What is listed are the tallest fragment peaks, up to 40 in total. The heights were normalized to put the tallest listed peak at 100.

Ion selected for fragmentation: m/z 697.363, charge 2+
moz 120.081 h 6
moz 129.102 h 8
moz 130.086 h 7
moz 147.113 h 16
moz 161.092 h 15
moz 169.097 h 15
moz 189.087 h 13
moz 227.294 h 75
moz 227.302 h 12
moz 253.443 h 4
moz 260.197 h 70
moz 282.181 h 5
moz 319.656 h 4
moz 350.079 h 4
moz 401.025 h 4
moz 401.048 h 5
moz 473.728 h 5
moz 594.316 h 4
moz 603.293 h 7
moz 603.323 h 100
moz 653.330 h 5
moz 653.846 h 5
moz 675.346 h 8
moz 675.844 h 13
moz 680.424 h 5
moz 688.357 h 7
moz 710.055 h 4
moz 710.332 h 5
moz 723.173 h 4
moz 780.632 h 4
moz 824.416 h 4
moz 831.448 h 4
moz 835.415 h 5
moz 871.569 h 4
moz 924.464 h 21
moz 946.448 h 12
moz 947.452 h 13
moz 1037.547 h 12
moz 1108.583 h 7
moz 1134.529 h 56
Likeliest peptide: STPAITLESPDIK, carrying a sodium ion in place of a proton (+21.982 Da) at an undetermined site, fairly confident, 90%
Protein: NADH-cytochrome b5 reductase 3 (CYB5R3, P00387)
Residues: 30-42
Protein's organism: Homo sapiens
Observed mass: 1392.711 Da
Annotation:
129.102,y1-H2O+
130.086,y1-NH3+
147.113,y1+
161.092,a2+
169.097,int PA
189.087,b2+
260.197,y2+
282.181,int PAI
594.316,y11-H2O++
603.323,y11++
653.846,y12++
688.357,parent-H2O++
710.332,y6+
835.415,b8+
924.464,y8+
1037.547,y9+
1108.583,y10+
1134.529,b11+

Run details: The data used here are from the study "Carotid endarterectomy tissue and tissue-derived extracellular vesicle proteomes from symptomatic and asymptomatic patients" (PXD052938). The sample under study is from Homo sapiens. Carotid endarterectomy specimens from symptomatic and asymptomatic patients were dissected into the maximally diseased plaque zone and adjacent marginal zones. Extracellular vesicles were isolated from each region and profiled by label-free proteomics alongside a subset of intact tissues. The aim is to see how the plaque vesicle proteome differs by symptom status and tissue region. Proteolysis was carried out with trypsin. Fragmentation: HCD; instrument: Orbitrap Exploris 480.